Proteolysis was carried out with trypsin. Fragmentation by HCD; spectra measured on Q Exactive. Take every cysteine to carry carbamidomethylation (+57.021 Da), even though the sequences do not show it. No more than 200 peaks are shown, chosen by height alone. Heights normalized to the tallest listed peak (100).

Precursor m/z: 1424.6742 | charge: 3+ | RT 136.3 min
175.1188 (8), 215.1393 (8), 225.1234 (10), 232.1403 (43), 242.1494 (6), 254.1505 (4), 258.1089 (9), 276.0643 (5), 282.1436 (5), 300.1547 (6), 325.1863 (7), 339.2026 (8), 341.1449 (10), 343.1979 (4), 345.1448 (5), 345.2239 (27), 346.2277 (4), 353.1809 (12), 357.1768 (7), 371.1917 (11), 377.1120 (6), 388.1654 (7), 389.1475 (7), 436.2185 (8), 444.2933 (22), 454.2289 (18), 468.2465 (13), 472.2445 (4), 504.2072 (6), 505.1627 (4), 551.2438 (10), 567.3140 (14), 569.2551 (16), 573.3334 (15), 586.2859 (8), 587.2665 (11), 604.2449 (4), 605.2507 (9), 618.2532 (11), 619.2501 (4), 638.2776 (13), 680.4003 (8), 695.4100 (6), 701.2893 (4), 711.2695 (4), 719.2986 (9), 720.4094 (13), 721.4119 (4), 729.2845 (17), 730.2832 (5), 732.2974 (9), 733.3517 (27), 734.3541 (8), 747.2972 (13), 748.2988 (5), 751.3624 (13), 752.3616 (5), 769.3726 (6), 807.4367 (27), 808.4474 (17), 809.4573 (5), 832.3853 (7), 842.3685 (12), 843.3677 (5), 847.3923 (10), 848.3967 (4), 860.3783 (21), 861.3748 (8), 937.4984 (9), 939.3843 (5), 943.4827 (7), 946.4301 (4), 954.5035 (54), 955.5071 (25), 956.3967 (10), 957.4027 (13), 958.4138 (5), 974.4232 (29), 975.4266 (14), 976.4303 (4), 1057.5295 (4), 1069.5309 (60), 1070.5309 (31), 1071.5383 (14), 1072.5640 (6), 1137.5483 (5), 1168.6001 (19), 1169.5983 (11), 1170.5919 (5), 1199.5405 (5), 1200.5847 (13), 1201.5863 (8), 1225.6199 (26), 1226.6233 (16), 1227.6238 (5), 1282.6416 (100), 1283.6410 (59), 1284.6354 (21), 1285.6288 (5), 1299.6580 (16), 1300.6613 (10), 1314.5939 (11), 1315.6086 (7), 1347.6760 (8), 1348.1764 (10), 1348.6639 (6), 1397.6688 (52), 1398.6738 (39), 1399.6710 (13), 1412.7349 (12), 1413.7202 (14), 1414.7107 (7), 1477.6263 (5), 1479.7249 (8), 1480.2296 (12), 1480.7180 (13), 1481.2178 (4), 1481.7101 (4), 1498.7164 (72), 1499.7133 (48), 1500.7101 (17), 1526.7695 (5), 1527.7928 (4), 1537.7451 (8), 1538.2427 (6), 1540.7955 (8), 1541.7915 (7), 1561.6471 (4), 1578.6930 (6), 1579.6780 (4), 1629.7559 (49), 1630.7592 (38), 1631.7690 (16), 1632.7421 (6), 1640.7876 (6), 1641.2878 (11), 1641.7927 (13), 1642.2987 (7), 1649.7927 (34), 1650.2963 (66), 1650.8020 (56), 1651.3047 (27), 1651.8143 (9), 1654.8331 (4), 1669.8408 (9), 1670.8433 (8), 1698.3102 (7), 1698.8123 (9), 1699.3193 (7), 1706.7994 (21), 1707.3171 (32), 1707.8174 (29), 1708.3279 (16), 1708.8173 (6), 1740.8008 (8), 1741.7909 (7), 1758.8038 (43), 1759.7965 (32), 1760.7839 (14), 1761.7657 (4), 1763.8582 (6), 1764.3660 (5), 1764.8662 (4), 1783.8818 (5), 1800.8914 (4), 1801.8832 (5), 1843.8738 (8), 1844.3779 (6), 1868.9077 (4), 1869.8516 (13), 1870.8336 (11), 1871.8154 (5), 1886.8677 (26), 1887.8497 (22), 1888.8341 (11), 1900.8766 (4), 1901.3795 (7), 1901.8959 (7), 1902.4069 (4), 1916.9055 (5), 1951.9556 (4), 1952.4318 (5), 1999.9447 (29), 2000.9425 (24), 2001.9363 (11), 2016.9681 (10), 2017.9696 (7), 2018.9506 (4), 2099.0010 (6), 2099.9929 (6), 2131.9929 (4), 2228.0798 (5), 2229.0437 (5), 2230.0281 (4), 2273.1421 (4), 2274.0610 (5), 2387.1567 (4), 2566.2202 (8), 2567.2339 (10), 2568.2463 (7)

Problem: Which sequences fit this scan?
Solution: ELGATDCINPQDYTKPIQEVLQEMTDGGVDFSFEVIGR (0.99)

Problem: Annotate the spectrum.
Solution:
y1: 175.1188
a2: 215.1393
b2-H2O: 225.1234
y2: 232.1403
internal IQ: 242.1494
internal QE: 258.1089
internal DC: 276.0643
b3-H2O: 282.1436
b3: 300.1547
internal INP: 325.1863
internal PIQ: 339.2026
internal PQD: 341.1449
a4: 343.1979
y3: 345.2239
y3 M+1: 346.2277
b4-H2O: 353.1809
internal QEV: 357.1768
b4: 371.1917
internal TDC: 377.1120
internal CIN: 388.1654
internal DCI: 389.1475
y4: 444.2933
b5-H2O: 454.2289
internal PIQE: 468.2465
b5: 472.2445
internal PQDY: 504.2072
internal PIQEV: 567.3140
b6-H2O: 569.2551
y5: 573.3334
b6: 587.2665
internal PIQEVL: 680.4003
a7: 719.2986
y6: 720.4094
y6 M+1: 721.4119
b7-H2O: 729.2845
b7-H2O M+1: 730.2832
internal PQDYTK: 733.3517
internal PQDYTK M+1: 734.3541
b7: 747.2972
b7 M+1: 748.2988
y7: 807.4367
y7 M+1: 808.4474
y7 M+2: 809.4573
a8: 832.3853
b8-H2O: 842.3685
b8-H2O M+1: 843.3677
b8: 860.3783
b8 M+1: 861.3748
a9: 946.4301
y8: 954.5035
y8 M+1: 955.5071
b9-NH3: 957.4027
b9-NH3 M+1: 958.4138
b9: 974.4232
b9 M+1: 975.4266
b9 M+2: 976.4303
y9: 1069.5309
y9 M+1: 1070.5309
y9 M+2: 1071.5383
y10: 1168.6001
y10 M+1: 1169.5983
y10 M+2: 1170.5919
b11: 1199.5405
y11: 1225.6199
y11 M+1: 1226.6233
y11 M+2: 1227.6238
y12: 1282.6416
y12 M+1: 1283.6410
y12 M+2: 1284.6354
y12 M+3: 1285.6288
y24++: 1347.6760
y24++ M+1: 1348.1764
y13: 1397.6688
y13 M+1: 1398.6738
y13 M+2: 1399.6710
b13: 1477.6263
y26++: 1479.7249
y26++ M+1: 1480.2296
y14: 1498.7164
y14 M+1: 1499.7133
y14 M+2: 1500.7101
b14-NH3: 1561.6471
y15: 1629.7559
y15 M+1: 1630.7592
y15 M+2: 1631.7690
y29-H2O++: 1640.7876
y29-H2O++ M+1: 1641.2878
y29-H2O++ M+2: 1641.7927
y29-H2O++ M+3: 1642.2987
y29++: 1649.7927
y29++ M+1: 1650.2963
y29++ M+2: 1650.8020
y29++ M+3: 1651.3047
y30-NH3++: 1698.3102
y30-NH3++ M+1: 1698.8123
y30-NH3++ M+2: 1699.3193
y16-H2O: 1740.8008
y16-H2O M+1: 1741.7909
y16: 1758.8038
y16 M+1: 1759.7965
y17: 1886.8677
y33++: 1900.8766
y33++ M+1: 1901.3795
y33++ M+2: 1901.8959
y33++ M+3: 1902.4069
b17: 1916.9055
y18: 1999.9447
y18 M+1: 2000.9425
y18 M+2: 2001.9363
y19: 2099.0010
y19 M+1: 2099.9929